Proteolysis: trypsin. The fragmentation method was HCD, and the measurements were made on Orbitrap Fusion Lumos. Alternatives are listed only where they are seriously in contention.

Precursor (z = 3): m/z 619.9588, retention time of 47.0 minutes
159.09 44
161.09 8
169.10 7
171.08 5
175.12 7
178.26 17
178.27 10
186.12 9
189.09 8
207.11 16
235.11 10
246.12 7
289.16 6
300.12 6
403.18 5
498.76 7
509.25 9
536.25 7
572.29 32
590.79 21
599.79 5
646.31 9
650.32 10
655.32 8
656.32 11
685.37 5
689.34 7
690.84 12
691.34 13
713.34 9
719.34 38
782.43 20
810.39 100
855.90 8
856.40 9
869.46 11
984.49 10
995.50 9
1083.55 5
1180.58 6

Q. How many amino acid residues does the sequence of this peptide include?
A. Number of residues: 17.

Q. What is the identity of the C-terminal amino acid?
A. Arginine, i.e. R.

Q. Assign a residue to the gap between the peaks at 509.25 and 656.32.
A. The gap comes to 147.07. The residue that fits is phenylalanine (F), residue mass 147.07.

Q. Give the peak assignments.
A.
y1 +R: 175.12
y3 +GG: 289.16
y5 +GY: 509.25
y6 +F: 656.32
y7 +G: 713.34
y8 +P: 810.39
y9 +K[+57.0215]: 995.50
y11 +GQ: 1180.58
y11^2: 590.79
y12^2 +E: 655.32
y13^2 +A: 690.84
y14^2 +G: 719.34
y16^2 +SW: 855.90
b2 +FS: 235.11
y12-18^2: 646.31
b3-18: 403.18
a2: 207.11
immonium W: 159.09
y13^2 isotope: 691.34
y16^2 isotope: 856.40

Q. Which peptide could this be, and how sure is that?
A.
- FSWGAEGQK[+57.0215]PGFGYGGR (good)

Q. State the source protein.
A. Myelin basic protein (MBP, A0A8I5NVH2, Papio anubis), residues 287 to 303.